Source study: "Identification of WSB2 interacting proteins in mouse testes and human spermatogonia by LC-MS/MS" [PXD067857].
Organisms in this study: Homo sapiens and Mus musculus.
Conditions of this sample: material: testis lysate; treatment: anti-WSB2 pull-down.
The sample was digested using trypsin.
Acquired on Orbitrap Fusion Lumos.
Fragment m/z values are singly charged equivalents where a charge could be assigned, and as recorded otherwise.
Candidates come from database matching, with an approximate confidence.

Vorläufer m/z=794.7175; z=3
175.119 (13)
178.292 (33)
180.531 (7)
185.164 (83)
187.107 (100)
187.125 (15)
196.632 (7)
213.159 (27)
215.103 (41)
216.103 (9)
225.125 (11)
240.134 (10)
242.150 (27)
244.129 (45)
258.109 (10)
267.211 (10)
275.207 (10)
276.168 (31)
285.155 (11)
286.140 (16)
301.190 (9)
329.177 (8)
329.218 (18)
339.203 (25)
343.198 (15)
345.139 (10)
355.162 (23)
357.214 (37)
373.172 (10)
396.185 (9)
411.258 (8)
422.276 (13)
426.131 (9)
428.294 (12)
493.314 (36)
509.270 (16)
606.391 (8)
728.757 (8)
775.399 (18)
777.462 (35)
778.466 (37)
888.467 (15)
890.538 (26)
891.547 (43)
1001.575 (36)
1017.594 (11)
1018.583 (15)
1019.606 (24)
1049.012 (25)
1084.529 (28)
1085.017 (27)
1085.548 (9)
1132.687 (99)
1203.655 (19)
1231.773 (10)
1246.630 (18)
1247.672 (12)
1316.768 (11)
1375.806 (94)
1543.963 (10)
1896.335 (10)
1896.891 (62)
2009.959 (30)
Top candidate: DVASLGSQLQDTQELLQEETR with a sodium ion in place of a proton (+21.982 Da) (unlocalised) 90%
Source protein: Myosin-11 (Myh11, O08638) | Residues: 1309-1329 | Organism: Mus musculus
Assignments:
y1	175.119
a2	187.107
b2	215.103
y2	276.168
b3	286.140
b4-H2O	355.162
b4	373.172
y8 2+	509.270
y6	775.399
y7	888.467
y18 2+	1049.012
y19 2+	1084.529
y10	1246.630
y16	1896.891
y17	2009.959